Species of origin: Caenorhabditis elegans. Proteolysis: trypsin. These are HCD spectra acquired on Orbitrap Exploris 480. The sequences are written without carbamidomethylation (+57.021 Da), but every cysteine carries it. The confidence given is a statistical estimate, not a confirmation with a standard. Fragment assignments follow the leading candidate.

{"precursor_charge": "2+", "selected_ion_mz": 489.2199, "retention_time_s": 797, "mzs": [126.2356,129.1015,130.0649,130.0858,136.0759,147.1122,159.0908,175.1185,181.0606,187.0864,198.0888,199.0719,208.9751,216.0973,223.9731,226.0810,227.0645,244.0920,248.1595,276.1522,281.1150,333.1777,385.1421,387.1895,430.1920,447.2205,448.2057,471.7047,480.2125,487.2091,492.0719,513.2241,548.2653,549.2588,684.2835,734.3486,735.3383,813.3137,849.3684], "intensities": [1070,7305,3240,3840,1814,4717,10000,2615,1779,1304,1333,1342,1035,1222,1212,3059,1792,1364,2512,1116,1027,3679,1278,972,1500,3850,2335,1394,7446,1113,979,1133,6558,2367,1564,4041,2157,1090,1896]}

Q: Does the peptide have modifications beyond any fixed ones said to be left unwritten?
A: The answer is no.

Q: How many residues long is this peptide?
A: Peptide length = 8 residues.

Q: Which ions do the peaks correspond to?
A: y1 +K at 147.1122, y2 +E at 276.1522, y3 +G at 333.1777, y4 +N at 447.2205, y5 +T at 548.2653, y6 +W at 734.3486, y7 +D at 849.3684, b2 +QD at 244.0920, y1-H2O at 129.1015, y1-NH3 at 130.0858, y4-NH3 at 430.1920, b2-H2O at 226.0810, b2-NH3 at 227.0645, b6-H2O at 684.2835, b7-H2O at 813.3137, a2 at 216.0973, precursor-H2O 2+ at 480.2125, immonium W at 159.0908

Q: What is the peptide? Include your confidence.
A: QDWTNGEK, firm, 99%

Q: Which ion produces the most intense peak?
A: Ion immonium W is the peak at m/z 159.0908: the immonium ion of tryptophan.

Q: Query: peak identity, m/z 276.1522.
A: m/z 276.1522 corresponds to y2, i.e. the last 2 residues (EK), charge 1+.